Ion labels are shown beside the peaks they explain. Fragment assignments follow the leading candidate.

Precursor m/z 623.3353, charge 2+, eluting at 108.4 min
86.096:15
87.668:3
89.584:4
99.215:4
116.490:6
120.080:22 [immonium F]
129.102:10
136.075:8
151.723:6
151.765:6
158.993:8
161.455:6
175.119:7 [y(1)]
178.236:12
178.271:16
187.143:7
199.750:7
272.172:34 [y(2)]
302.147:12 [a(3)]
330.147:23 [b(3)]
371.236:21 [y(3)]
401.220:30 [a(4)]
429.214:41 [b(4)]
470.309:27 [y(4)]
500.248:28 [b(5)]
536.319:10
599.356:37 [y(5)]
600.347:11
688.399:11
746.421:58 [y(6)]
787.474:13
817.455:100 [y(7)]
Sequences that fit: {"(pyro)-QFAVAFEVVPR": "near certain, 99%"}
Calculated mass: 1244.6554 Da | Bond coverage: 8 of 10 | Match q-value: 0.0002

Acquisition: For digestion, trypsin was used. Precursor fragmentation: HCD.